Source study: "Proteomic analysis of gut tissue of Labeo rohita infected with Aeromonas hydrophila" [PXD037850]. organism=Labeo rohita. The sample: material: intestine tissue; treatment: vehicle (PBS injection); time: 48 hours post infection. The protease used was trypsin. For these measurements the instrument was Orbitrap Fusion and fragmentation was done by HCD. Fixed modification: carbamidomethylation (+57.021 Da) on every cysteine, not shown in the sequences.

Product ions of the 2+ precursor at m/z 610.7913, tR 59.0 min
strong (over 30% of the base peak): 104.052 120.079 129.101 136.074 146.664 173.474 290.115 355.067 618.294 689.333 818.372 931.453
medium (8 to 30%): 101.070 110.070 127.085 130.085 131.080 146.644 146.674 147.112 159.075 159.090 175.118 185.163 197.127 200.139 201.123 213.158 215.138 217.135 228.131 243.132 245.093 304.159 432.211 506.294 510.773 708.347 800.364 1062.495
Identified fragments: y_1 +R (175.118); y_2 +E (304.159); y_4 +WQ (618.294); y_5 +A (689.333); y_6 +E (818.372); y_7 +L (931.453); y_8 +M (1062.495); b_2 +SA (159.075); b_3 +M (290.115); y_6-H2O (800.364); a_2 (131.080); int. LE-CO (215.138); int. LE (243.132); Q immonium (101.070); M immonium (104.052); W immonium (159.090)
Likeliest peptide: SAMLEAWQER (confidence 99%)
Modified residues: none
Monoisotopic mass: 1219.5656 Da
Intensity explained: 50%
Backbone bonds with an ion: 7 of 9
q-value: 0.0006
Measured neutral mass: 1219.568 Da
Residues the ladder does not order: S1-A2, W7-Q8